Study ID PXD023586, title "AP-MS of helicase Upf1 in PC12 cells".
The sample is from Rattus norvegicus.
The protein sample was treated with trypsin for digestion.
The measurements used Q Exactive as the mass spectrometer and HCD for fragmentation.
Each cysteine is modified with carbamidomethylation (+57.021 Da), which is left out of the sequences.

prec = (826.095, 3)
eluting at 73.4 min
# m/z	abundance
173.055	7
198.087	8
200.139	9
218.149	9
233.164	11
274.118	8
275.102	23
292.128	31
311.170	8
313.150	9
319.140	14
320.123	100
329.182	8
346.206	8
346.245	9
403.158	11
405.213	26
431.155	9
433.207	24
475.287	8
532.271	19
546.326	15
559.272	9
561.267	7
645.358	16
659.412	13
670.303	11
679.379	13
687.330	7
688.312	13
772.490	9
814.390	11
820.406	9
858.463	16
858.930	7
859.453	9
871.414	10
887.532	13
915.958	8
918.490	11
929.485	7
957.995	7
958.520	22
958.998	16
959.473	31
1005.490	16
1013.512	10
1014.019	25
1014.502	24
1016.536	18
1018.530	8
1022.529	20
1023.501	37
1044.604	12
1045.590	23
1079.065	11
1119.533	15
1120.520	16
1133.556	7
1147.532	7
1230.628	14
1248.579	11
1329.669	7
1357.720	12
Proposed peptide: N(deam)GFIQSLKDDPSQSAN(deam)LLAEAKK [medium]
Peak assignments: b2 173.055, int(AK) 200.139, a3 292.128, int(IQS-H2O) 311.170, int(PSQ) 313.150, b3 320.123, int(IQS) 329.182, y3 346.245, a4 405.213, b4 433.207, y4 475.287, y5 546.326, b5 561.267, y6 659.412, y13++ 679.379, y7 772.490, prec-NH3+++ 820.406, y8 887.532, y18++ 958.520, y19-H2O++ 1013.512, y19-NH3++ 1014.019, y19++ 1022.529, y10 1045.590, y20++ 1079.065, b10 1119.533, y13 1357.720